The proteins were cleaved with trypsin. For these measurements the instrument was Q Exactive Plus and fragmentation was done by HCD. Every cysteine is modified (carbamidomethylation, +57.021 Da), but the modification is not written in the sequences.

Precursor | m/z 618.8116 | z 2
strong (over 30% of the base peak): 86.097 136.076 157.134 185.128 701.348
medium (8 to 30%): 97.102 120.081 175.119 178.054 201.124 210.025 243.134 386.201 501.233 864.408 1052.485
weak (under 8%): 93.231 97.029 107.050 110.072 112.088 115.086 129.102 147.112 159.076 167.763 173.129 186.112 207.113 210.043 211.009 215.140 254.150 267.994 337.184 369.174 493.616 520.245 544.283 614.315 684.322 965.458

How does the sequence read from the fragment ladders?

The precursor is at m/z 618.8116, its charge is 2+, and its neutral mass is 1235.609 Da.

y ladder as read from the C-terminus, with water plus a proton (19.018) as the base:
y? 386.201: +367.183 = residues not identified by this step
y? 501.233: +115.032 = D
y? 614.315: +113.082 = L/I
y? 701.348: +87.033 = S
y? 864.408: +163.060 = Y
Last y ion to whole peptide (MH+): 372.21 = residues not identified by this step

b series | from N-terminus | start H+ (1.007):
b2 185.128: +184.121 = tentatively A + L/I, order unknown
b? 965.458: +780.330 = residues not identified by this step
b? 1052.485: +87.027 = S
From the final b ion to the full peptide (MH+, water subtracted): 166.12 = R(+10.01)

Between the cleavages of b 185.128 and y 864.408, by the precursor mass: 188.09 = tentatively S + T, order unknown
Between the cleavages of b 965.458 and y 386.201, by the precursor mass: 114.04 = N

Partial sequence: [gap 184.121][gap 188.09]YSLDNSR(+10.01). Leu and Ile weigh the same, so both are written L.

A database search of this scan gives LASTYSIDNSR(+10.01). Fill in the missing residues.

184.121 Da is LA, whose residues add up to 184.121.
188.09 Da is ST, whose residues add up to 188.080.
Total: 1235.602 Da calculated, 1235.609 Da from the precursor.

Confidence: very high
Matched peaks:
m/z 86.097: imm(L/I)
m/z 136.076: imm(Y)
m/z 157.134: a2
m/z 159.076: internal AS
m/z 173.129: internal SI-CO
m/z 185.128: b2
m/z 201.124: internal SI
m/z 254.150: b3-H2O
m/z 369.174: y3-NH3
m/z 386.201: y3
m/z 501.233: y4
m/z 614.315: y5
m/z 684.322: y6-NH3
m/z 701.348: y6
m/z 864.408: y7
m/z 965.458: b9
m/z 1052.485: b10